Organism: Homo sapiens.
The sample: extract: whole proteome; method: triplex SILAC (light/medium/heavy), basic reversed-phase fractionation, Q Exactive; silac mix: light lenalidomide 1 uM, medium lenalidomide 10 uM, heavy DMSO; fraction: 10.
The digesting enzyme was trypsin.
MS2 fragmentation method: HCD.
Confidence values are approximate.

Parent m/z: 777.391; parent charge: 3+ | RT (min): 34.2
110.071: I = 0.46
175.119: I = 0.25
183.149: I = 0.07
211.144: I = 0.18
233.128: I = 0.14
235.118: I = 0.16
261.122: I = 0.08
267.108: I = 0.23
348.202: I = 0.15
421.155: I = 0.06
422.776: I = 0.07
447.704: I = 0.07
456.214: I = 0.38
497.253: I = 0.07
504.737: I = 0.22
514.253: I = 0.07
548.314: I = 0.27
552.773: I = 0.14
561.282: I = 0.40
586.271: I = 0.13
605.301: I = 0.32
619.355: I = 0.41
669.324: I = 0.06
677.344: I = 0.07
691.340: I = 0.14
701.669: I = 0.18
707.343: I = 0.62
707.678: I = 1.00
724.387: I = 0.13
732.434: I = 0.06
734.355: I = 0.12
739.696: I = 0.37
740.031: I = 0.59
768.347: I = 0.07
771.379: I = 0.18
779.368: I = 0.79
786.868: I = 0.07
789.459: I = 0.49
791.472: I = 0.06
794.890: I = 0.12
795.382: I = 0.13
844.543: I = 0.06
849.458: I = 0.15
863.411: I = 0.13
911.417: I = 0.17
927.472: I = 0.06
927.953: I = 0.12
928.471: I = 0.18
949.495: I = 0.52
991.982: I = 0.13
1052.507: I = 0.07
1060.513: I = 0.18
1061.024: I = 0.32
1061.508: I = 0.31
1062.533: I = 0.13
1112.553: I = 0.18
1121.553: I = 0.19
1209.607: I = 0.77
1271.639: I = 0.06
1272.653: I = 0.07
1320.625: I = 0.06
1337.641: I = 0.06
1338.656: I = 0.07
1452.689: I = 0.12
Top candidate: LPHEKHHNQPYC(+57.02)GIAPYIR, probability 0.99
Formula: C105H156N32O27S
Calculated mass: 2329.1538 Da
Source protein: U1 small nuclear ribonucleoprotein 70 kDa (SNRNP70, P08621)
Organism: Homo sapiens
Measured neutral mass: 2329.151 Da
Order taken from the database: H7-N8, P16-I18
What each peak is:
y1	175.119
y4	548.314
y5	619.355
y6	732.434
y7	789.459
y8	949.495
y9	1112.553
y10	1209.607
y10++	605.301
y13++	794.890
y14++	863.411
y15++	927.472
y16++	991.982
y17++	1060.513
y17+++	707.343
y18+++	739.696
b2	211.144
b3	348.202
b8++	497.253
b9	1121.553
b9++	561.282
b11++	691.340
y11-NH3	1320.625
b6-H2O	724.387
b9-NH3++	552.773
a2	183.149
prec-H2O+++	771.379
internal PY-CO	233.128
internal PH	235.118
internal PY	261.122
internal HE	267.108
internal PYC(+57.02)	421.155
imm H	110.071
y17+++ M+1	707.678
y18+++ M+1	740.031